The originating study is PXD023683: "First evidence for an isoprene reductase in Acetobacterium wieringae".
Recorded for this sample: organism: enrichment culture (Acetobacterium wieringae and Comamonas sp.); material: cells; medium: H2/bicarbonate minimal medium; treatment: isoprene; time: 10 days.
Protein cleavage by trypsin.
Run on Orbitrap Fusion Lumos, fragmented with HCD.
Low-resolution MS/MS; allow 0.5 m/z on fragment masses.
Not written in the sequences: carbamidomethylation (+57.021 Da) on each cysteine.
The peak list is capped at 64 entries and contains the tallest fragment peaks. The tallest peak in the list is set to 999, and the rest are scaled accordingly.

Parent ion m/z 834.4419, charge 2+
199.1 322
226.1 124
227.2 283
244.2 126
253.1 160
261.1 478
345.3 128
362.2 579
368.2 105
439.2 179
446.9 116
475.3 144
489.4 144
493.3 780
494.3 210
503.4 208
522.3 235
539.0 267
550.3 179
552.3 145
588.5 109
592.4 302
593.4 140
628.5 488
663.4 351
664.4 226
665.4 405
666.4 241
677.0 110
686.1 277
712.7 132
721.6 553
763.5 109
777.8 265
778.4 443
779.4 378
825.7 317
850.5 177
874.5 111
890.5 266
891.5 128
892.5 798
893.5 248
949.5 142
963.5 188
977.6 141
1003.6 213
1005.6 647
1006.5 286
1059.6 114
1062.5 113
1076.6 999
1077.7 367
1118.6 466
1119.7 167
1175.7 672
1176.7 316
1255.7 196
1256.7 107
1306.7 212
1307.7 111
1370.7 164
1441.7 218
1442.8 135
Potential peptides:
1. ILADHDLNIAVMTNK, 0.99
Elemental formula: C72H122N20O23S
Calculated mass: 1666.8712 Da
Mass error: -1.2 ppm
Share of listed intensity explained: 84%
Bonds covered: 12 of 14
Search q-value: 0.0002
Residues the ladder does not order: N14-K15
Peaks accounted for:
199.1 322 a2
226.1 124 n/a
227.2 283 b2
244.2 126 y2-NH3
253.1 160 n/a
261.1 478 y2
345.3 128 y3-NH3
362.2 579 y3
368.2 105 n/a
439.2 179 n/a
446.9 116 b8^2
475.3 144 y4-H2O
489.4 144 n/a
493.3 780 y4
494.3 210 y4 13C
503.4 208 b9^2
522.3 235 a5
539.0 267 b10^2
550.3 179 b5
552.3 145 n/a
588.5 109 b11^2
592.4 302 y5
593.4 140 y5 13C
628.5 488 y11^2
663.4 351 y6
664.4 226 n/a
665.4 405 b6
666.4 241 n/a
677.0 110 y12-H2O^2
686.1 277 y12^2
712.7 132 n/a
721.6 553 y13^2
763.5 109 n/a
777.8 265 n/a
778.4 443 b7
779.4 378 n/a
825.7 317 p-H2O^2
850.5 177 n/a
874.5 111 b8-H2O
890.5 266 y8
891.5 128 y8 13C
892.5 798 b8
893.5 248 b8 13C
949.5 142 n/a
963.5 188 n/a
977.6 141 a9
1003.6 213 y9
1005.6 647 b9
1006.5 286 b9 13C
1059.6 114 b10-NH3
1062.5 113 n/a
1076.6 999 b10
1077.7 367 b10 13C
1118.6 466 y10
1119.7 167 y10 13C
1175.7 672 b11
1176.7 316 b11 13C
1255.7 196 y11
1256.7 107 y11 13C
1306.7 212 b12
1307.7 111 b12 13C
1370.7 164 y12
1441.7 218 y13
1442.8 135 y13 13C